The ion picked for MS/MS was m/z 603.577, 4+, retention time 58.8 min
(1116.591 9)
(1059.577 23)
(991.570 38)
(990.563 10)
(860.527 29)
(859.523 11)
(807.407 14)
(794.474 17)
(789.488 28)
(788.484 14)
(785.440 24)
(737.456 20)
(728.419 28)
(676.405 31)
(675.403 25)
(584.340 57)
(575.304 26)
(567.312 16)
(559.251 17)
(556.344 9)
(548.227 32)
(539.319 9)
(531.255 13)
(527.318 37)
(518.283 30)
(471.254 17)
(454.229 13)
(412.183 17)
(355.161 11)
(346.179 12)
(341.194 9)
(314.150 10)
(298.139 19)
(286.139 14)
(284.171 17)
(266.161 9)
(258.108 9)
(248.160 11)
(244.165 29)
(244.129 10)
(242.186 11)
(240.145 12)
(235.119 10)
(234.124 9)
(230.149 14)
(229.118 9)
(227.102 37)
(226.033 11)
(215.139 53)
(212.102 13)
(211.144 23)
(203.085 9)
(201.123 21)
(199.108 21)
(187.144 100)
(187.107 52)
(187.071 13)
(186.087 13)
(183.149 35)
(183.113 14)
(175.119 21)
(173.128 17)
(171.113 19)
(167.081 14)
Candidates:
- K[+57.0215]GEVLPLPEANFPSFPLPHHK	unlikely, 15%
- [+57.0215]-KGEVLPLPEANFPSFPLPHHK	unlikely, 15%
- KGE[+57.0215]VLPLPEANFPSFPLPHHK	unlikely, 10%
The site of the modification is ambiguous.
Fragment assignments, assuming the first: b5+ 584.340; y4+ 518.283; y6+ 728.419; y9+ 1059.577; y2+ 284.171; b4+ 471.254; b7+ 794.474; b5-NH3+ 567.312; b4-NH3+ 454.229; b3-NH3+ 355.161; a5+ 556.344; y2-H2O+ 266.161

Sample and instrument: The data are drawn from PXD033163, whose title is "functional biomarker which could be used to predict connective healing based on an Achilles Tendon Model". The material is from Homo sapiens. Sample details: material: Achilles tendon biopsy; clinical group: acute Achilles tendon rupture; method: C18 nanoLC, Q Exactive HF, data-dependent HCD. Protease: trypsin. Peptides were fragmented with HCD.